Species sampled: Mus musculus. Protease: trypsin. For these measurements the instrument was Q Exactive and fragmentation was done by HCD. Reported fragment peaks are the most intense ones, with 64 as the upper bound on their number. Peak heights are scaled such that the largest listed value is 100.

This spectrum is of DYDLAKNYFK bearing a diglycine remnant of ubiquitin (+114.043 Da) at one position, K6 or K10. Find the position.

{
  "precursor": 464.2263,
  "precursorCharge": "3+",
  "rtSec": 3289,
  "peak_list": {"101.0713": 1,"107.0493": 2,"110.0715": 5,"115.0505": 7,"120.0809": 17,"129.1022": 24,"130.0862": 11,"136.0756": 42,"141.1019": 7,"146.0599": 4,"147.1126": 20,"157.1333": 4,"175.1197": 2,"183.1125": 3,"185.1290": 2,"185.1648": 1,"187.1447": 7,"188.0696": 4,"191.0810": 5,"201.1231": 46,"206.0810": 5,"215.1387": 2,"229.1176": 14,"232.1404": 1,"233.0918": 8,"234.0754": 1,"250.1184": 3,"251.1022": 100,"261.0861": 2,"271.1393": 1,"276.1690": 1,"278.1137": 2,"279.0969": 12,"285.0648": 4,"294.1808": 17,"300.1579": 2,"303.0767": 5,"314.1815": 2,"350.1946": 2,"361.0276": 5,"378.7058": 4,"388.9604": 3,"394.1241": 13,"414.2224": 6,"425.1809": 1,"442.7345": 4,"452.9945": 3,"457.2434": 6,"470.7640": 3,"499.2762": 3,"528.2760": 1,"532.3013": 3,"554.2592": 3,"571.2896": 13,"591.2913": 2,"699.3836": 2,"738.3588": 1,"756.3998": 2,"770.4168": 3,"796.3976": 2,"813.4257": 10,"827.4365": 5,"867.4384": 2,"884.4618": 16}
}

K6 is the modified position, so the peptide reads DYDLAK(gg)NYFK. y1 at 147.1126, y2 at 294.1808 and y3 at 457.2434 can be explained by K6 but not by K10.

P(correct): 0.99
Ions assigned: 147.1126 -> y1 | 294.1808 -> y2 | 457.2434 -> y3 | 571.2896 -> y4 | 813.4257 -> y5 | 884.4618 -> y6 | 442.7345 -> y6²⁺ | 499.2762 -> y7²⁺ | 279.0969 -> b2 | 394.1241 -> b3 | 129.1022 -> y1-H2O | 130.0862 -> y1-NH3 | 276.1690 -> y2-H2O | 554.2592 -> y4-NH3 | 796.3976 -> y5-NH3 | 867.4384 -> y6-NH3 | 261.0861 -> b2-H2O | 251.1022 -> a2 | 157.1333 -> int LA-CO | 185.1290 -> int LA | 201.1231 -> int DL-CO | 229.1176 -> int DL | 250.1184 -> int NY-CO | 278.1137 -> int NY | 314.1815 -> int AK(gg) | 425.1809 -> int NYF | 591.2913 -> int AK(gg)NY | 120.0809 -> Imm-F | 136.0756 -> Imm-Y